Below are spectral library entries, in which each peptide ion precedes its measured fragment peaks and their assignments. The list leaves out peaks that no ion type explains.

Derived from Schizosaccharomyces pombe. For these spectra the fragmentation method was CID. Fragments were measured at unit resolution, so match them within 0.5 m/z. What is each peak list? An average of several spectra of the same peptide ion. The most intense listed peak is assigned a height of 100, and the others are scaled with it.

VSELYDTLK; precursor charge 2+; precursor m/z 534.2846
m/z 187.20 (10) b2
m/z 298.20 (9) b3-H2O
m/z 361.30 (8) y3
m/z 401.30 (8) a4
m/z 429.30 (13) b4
m/z 476.40 (16) y4
m/z 477.30 (6) y4 13C
m/z 525.30 (100) parent-H2O^2+
m/z 639.40 (60) y5
m/z 640.30 (8) y5 13C
m/z 707.40 (8) b6
m/z 752.50 (33) y6
m/z 753.60 (5) y6 13C
m/z 881.40 (70) y7
m/z 882.50 (12) y7 13C
Confidence: 99%

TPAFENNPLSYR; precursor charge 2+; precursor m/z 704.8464
m/z 270.00 (21) b3
m/z 338.20 (21) y2
m/z 425.20 (55) y3
m/z 635.30 (99) y5
m/z 636.40 (31) y5 13C
m/z 654.50 (61) y11^2+
m/z 660.20 (21) b6
m/z 749.40 (38) y6
m/z 750.60 (21) y6 13C
m/z 774.20 (16) b7
m/z 863.50 (89) y7
m/z 864.40 (28) y7 13C
m/z 975.40 (17) y8-NH3
m/z 992.40 (100) y8
m/z 993.50 (44) y8 13C
m/z 1139.60 (58) y9
m/z 1140.50 (35) y9 13C
m/z 1210.40 (31) y10
m/z 1211.60 (21) y10 13C
Confidence: 99%

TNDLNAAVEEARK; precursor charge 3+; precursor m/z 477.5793
m/z 216.00 (4) b2
m/z 331.30 (4) b3
m/z 374.40 (3) y3
m/z 401.90 (4) y7^2+
m/z 437.50 (11) y8^2+
m/z 494.40 (25) y9^2+
m/z 503.40 (6) y4
m/z 551.00 (30) y10^2+
m/z 608.50 (100) y11^2+
m/z 632.40 (3) y5
m/z 665.50 (16) y12^2+
m/z 731.50 (3) y6
Confidence: 99%